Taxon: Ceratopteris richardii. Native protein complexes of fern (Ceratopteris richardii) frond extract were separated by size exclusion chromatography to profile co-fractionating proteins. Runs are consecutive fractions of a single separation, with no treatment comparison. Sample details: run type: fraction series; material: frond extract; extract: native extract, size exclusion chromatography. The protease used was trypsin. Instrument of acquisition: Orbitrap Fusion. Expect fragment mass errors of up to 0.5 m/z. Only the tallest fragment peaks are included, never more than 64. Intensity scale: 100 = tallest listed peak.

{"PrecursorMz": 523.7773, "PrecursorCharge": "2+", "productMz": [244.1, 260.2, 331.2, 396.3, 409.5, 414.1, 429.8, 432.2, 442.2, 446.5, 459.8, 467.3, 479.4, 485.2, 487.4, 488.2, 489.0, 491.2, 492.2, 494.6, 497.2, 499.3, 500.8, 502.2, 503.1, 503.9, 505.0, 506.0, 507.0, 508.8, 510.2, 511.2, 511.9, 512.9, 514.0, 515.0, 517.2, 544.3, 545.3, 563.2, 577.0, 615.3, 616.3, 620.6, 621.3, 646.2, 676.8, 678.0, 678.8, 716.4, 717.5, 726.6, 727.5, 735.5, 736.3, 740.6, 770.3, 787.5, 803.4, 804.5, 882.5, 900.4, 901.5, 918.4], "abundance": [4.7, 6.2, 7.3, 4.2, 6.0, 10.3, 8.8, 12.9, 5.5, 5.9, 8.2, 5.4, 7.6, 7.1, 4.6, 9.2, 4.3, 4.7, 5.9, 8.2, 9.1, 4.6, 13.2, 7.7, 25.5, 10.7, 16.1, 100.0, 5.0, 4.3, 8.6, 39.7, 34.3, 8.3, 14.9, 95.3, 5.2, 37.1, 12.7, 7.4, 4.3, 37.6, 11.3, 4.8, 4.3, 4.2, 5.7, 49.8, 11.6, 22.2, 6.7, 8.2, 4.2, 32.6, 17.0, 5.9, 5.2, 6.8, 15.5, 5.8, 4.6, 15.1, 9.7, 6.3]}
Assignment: AGDSTAGNILK
Chance of being right: 0.99
Other candidates: nothing close
Elemental formula: C43H75N13O17
Error: -0.3 ppm
Share of listed intensity explained: 44%
Backbone bonds with an ion: 9 of 10
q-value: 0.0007
Protein: NADP-dependent oxidoreductase domain-containing protein (KP509_06G066700, A0A8T2UJ66)
Position in protein: 9-19
Species: Ceratopteris richardii
Peaks accounted for:
mz,ion
260.2,y2
487.4,y4
544.3,y5
615.3,y6
716.4,y7
803.4,y8
918.4,y9
459.8,y9++
488.2,y10++
244.1,b3
331.2,b4
432.2,b5
503.1,b6
787.5,b9
900.4,b10
414.1,b5-H2O
485.2,b6-H2O
770.3,b9-NH3
882.5,b10-H2O
646.2,a8
515.0,parent-H2O++
503.9,b6 13C
545.3,y5 13C
616.3,y6 13C
717.5,y7 13C
804.5,y8 13C